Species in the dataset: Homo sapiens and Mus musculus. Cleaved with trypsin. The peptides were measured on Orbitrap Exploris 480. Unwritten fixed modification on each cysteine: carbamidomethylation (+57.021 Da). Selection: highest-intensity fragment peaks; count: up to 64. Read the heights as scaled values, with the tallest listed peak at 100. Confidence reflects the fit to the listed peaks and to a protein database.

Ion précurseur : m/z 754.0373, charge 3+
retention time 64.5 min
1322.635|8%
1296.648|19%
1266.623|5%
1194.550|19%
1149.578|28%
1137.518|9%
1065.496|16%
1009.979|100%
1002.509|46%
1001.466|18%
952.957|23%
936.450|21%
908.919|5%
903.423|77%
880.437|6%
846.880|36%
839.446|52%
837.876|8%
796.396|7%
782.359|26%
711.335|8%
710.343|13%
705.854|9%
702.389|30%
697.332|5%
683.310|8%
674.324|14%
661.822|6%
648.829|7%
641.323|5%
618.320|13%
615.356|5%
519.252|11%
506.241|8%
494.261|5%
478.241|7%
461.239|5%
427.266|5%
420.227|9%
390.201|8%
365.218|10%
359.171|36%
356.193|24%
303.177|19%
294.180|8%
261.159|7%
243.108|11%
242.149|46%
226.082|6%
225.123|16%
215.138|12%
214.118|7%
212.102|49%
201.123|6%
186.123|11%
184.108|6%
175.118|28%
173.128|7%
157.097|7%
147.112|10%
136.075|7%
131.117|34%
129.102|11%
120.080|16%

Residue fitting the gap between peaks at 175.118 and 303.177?
The interval measures 128.059 and matches glutamine (Q), residue mass 128.059.

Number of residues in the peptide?
19 residues in total.

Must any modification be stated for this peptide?
Modifications to report: none.

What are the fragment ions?
y1+ at 175.12, y2+ at 303.18, y4+ at 519.25, y5+ at 618.32, y11++ at 674.32, y13++ at 782.36, y14++ at 846.88, y15++ at 903.42, y16++ at 952.96, y17++ at 1009.98, b2+ at 242.15, b3+ at 356.19, y14-H2O++ at 837.88, y17-NH3++ at 1001.47, y18-NH3++ at 1065.50, b2-NH3+ at 225.12, NV-CO internal at 186.12, NV internal at 214.12, QN internal at 243.11

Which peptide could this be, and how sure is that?
LQNVLESERENCGLVSEQR, probability 99%

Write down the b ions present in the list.
b2 and b3.

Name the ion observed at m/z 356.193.
The peak at m/z 356.193 is assigned to b3+, which represents the first 3 residues (LQN), charge 1+.